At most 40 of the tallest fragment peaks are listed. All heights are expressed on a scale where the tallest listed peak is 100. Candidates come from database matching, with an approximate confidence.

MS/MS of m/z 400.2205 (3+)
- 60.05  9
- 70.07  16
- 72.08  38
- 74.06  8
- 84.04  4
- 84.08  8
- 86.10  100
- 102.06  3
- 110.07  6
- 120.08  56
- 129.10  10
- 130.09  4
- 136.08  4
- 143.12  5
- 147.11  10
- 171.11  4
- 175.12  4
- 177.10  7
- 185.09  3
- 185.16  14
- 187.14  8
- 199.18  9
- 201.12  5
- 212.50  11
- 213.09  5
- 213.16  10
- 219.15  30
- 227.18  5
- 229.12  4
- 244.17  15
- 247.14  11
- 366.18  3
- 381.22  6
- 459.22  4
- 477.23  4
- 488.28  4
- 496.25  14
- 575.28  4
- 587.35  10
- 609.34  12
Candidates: {"FVETIIN[+0.9840]HPK": 0.99}
Modifications: deamidation on N7 | Formula: C56H87N13O16 | Monoisotopic mass: 1197.6394 Da | Precursor mass error: +0.2 ppm | Share of listed intensity explained: 79% | Bond coverage: 7 of 9 | Taxon: Cryptococcus neoformans | Order not shown by the fragments: F1-V2, E3-T4
Assignments:
86.10: Imm-L/I
120.08: Imm-F
72.08: Imm-V
219.15: a2
70.07: Imm-P
244.17: y2
496.25: y4
609.34: y5
247.14: b2
129.10: y1-H2O
147.11: y1
199.18: int(II-CO)
84.08: Imm-K-NH3
74.06: y1^2
110.07: Imm-H
381.22: y3
227.18: int(II)
201.12: int(VE-CO)
229.12: int(VE)
477.23: b4
130.09: y1-NH3
84.04: Imm-E-H2O
459.22: b4-H2O
366.18: int(IN[+0.9840]H)
102.06: Imm-E

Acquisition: This one is from Cryptococcus neoformans VNI. Sample conditions: strain: clinical isolate 2807 (VNI); material: cytoplasmic protein extract of yeast cells; medium: minimal medium. Protein cleavage by trypsin. What were the spectra measured on? Q Exactive HF.